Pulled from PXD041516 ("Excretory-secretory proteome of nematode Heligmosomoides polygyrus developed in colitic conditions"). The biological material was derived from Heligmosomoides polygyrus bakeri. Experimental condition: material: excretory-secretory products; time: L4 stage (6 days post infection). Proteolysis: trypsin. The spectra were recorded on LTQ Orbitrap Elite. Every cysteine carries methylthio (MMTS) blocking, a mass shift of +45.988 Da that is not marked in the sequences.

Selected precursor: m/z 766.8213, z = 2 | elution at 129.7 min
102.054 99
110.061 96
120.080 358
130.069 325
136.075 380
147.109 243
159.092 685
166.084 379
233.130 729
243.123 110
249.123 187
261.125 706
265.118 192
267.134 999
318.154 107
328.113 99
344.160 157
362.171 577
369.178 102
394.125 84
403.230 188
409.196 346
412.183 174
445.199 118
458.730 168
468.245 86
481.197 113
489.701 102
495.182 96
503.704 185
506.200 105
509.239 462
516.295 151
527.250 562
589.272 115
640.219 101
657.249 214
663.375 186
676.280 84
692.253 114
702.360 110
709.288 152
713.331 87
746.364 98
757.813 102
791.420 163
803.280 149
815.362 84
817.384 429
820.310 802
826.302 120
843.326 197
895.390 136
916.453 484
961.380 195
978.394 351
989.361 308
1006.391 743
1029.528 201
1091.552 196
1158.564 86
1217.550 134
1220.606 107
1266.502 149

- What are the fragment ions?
  166.084 y1 | 267.134 y2 | 527.250 y4 | 713.331 y5 | 261.125 b2 | 692.253 b6 | 820.310 b7 | 1006.391 b8 | 1266.502 b10 | 249.123 y2-H2O | 412.183 y3-H2O | 509.239 y4-H2O | 803.280 b7-NH3 | 989.361 b8-NH3 | 233.130 a2 | 978.394 a8 | 757.813 parent-H2O^2+ | 265.118 YT internal | 328.113 PDD internal | 344.160 PYT-H2O internal | 362.171 PYT internal | 657.249 PDDSNQ internal | 120.080 imm F | 136.075 imm Y | 159.092 imm W

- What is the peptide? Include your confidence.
  YPDDSNQWPYTF - 99%

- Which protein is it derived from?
  Sushi domain-containing protein (HPBE_LOCUS1973, A0A183F730), residues 102 to 113.